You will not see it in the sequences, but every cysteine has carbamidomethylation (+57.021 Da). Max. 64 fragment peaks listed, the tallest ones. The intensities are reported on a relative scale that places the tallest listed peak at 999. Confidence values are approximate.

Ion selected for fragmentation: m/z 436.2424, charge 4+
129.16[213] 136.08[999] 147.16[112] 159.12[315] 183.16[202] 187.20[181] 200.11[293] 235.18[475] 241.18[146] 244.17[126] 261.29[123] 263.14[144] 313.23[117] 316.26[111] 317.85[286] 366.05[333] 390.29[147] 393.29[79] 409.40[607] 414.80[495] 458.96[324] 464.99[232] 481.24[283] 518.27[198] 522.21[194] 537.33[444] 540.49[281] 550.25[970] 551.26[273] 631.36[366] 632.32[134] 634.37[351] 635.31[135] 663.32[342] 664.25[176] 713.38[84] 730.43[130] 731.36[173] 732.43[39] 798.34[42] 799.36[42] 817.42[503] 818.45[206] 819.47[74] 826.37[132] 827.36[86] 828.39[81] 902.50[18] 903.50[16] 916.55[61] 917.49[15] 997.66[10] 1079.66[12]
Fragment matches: 129.16 [y1-H2O], 136.08 [imm. Y], 147.16 [y1], 241.18 [b2-NH3], 244.17 [y7 3+ or y3-NH3], 316.26 [y6 2+], 366.05 [y7 2+], 390.29 [y4], 393.29 [a3], 409.40 [y8 2+], 458.96 [y9 2+], 518.27 [y5], 522.21 [a4], 540.49 [y10 2+], 550.25 [b4], 551.26 [b4 isotope], 631.36 [y6], 632.32 [y6 isotope], 663.32 [b5], 664.25 [b5 isotope], 713.38 [y7-NH3], 730.43 [y7], 799.36 [y8-H2O], 817.42 [y8], 818.45 [y8 isotope], 826.37 [b6], 827.36 [b6 isotope], 916.55 [y9], 917.49 [y9 isotope], 1079.66 [y10]
Putative peptide: TRYEIYVSVLKEGGK
Probability correct: 99%
Formula: C79H128N20O24; Calculated monoisotopic mass: 1740.9410 Da; Mass error: -0.3 ppm; Matched intensity: 62%; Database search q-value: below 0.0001; From protein: PH and SEC7 domain-containing protein 3 (Psd3, Q2PFD7); Residues: 968-982; Organism: Mus musculus

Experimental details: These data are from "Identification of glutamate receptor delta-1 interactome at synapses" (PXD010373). Sample species: Mus musculus. Conditions of this sample: strain: Swiss; material: brain synaptic membrane fraction; time: postnatal day 15; extract: immunoprecipitation, on-bead tryptic digest. Protease: trypsin. MS instrument: Orbitrap Fusion Lumos | fragmentation: HCD. MS2 resolution: low (0.5 m/z tolerance).